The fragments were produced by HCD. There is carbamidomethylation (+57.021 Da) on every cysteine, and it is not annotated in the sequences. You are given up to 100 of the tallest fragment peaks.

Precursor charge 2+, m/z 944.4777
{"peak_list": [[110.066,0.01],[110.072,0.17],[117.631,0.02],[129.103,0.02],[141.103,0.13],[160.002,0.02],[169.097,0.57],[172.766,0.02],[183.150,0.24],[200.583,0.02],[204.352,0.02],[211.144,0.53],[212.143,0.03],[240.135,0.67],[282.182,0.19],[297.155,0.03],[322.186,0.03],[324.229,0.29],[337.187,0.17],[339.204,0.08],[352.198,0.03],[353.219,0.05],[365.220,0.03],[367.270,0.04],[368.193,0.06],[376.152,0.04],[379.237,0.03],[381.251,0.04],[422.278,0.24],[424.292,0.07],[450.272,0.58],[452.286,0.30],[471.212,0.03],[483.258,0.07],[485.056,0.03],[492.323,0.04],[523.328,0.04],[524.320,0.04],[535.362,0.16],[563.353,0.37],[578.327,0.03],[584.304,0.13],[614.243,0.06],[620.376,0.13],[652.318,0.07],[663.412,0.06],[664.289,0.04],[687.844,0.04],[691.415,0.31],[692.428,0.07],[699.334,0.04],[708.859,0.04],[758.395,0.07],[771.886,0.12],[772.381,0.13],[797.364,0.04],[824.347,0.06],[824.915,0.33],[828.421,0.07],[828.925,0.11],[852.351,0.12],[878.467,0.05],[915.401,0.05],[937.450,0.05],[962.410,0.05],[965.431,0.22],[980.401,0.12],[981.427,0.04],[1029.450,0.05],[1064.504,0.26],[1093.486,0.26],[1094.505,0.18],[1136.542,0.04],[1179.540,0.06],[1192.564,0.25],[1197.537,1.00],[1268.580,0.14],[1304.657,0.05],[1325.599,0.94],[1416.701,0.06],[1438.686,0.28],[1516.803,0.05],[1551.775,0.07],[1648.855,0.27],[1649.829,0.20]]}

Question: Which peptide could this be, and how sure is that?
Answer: PAAPLIGAPANSEDTHLVD (prob. 99%)

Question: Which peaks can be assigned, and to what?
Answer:
y_4	483.26
y_5	584.30
y_6	699.33
y_8	915.40
y_9	1029.45
y_11	1197.54
y_12	1268.58
y_13	1325.60
y_14	1438.69
y_15	1551.78
y_16^2	824.92
b_2	169.10
b_3	240.14
b_4	337.19
b_5	450.27
b_6	563.35
b_7	620.38
b_8	691.42
b_14	1304.66
b_16^2	771.89
b_17^2	828.42
y_11-H2O	1179.54
a_2	141.10
a_3	212.14
a_5	422.28
a_6	535.36
int PL-CO	183.15
int PL	211.14
int APL	282.18
int GAPA	297.16
int PLI	324.23
int IGAP	339.20
int THL	352.20
int AAPL	353.22
int PLIG	381.25
int PLIGA	452.29
int PANSED	614.24
Imm-H	110.07
b_16^2 13C	772.38
b_17^2 13C	828.93

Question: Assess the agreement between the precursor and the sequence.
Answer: The error is +1.8 ppm, given a calculated m/z of 944.4760.

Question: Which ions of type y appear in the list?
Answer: y4, y5, y6, y8, y9, y11, y12, y13, y14, y15 and y16.

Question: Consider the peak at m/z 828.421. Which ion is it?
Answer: m/z 828.421, ion b_17^2, the first 17 residues (PAAPLIGAPANSEDTHL), charge 2+.

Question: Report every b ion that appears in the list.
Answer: b2, b3, b4, b5, b6, b7, b8, b14, b16 and b17.